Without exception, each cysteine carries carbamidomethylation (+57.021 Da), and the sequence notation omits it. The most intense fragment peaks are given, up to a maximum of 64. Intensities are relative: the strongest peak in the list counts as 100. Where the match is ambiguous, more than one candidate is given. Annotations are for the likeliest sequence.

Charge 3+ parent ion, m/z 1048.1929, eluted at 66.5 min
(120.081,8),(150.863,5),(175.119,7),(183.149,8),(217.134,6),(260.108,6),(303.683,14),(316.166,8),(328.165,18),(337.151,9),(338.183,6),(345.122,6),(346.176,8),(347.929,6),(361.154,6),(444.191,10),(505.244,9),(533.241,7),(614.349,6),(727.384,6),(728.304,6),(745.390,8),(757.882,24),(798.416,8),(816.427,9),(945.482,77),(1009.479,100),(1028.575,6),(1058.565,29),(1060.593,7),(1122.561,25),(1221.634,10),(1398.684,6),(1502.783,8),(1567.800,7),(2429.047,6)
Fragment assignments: 175.119 is y1, 338.183 is y2, 728.304 is y5, 1009.479 is y8, 505.244 is y8 2+, 1122.561 is y9, 1221.634 is y10, 260.108 is b2, 361.154 is b3, 745.390 is b7, 816.427 is b8, 1028.575 is b10, 945.482 is y8-CH4SO, 1058.565 is y9-CH4SO, 444.191 is b4-H2O, 727.384 is b7-H2O, 798.416 is b8-H2O, 328.165 is int(PFT-H2O), 345.122 is int(CSP), 346.176 is int(PFT), 120.081 is imm. F
Sequences that fit: {"VCTTVAIAIVAETCSPFTVLPALM[Oxidation]NEYR": 0.90}
Modifications: oxidation on M24; Calculated mass: 3141.5549 Da; Error: +0.6 ppm; Intensity explained: 74%; Backbone bonds with an ion: 11 of 27; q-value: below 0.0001

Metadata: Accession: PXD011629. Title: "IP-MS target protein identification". Sample details: material: SDS-PAGE gel band of immunoprecipitate; treatment: immunoprecipitation with monoclonal antibody; extract: antibody pull-down, in-gel digest. Digested with trypsin. Ion dissociation was performed by HCD.